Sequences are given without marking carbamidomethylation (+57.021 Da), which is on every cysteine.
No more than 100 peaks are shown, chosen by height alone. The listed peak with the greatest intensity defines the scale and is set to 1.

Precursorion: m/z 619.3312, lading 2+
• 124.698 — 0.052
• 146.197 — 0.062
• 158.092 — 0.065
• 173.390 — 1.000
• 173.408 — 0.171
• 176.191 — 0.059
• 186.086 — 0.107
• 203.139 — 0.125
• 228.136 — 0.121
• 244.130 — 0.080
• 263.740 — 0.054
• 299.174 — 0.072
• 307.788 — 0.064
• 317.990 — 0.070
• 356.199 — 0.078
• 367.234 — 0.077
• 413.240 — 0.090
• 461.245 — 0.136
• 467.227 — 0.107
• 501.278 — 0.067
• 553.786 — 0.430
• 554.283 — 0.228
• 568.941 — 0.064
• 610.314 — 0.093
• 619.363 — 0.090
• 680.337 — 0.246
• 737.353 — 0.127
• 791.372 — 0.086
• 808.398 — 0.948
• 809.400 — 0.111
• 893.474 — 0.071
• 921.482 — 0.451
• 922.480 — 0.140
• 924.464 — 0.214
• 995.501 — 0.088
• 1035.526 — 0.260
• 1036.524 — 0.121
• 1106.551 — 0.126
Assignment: SHLENVGALNAL - 0.99
Modifications: none
Calculated monoisotopic mass: 1236.6463 Da
Explained intensity: 63%
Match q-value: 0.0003
Organism: Ferrimicrobium acidiphilum
Precursor neutral mass: 1236.648 Da
Peptide ends: one end was not made by the enzyme
What each peak is:
203.139	y2
467.227	b4
680.337	b6
737.353	b7
808.398	b8
921.482	b9
461.245	b9^2+
1035.526	b10
1106.551	b11
553.786	b11^2+
299.174	y3-H2O
413.240	y4-NH3
791.372	b8-NH3
158.092	int(NA-CO)
186.086	int(NA)
228.136	int(LN)
554.283	b11^2+ iso1
809.400	b8 iso1
922.480	b9 iso1
1036.524	b10 iso1

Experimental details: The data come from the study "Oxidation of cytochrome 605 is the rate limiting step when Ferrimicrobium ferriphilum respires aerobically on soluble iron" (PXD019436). Biological source: Ferrimicrobium acidiphilum DSM 19497. Digestion of the proteins employed trypsin. Instrument: Orbitrap Fusion (fragmentation by HCD).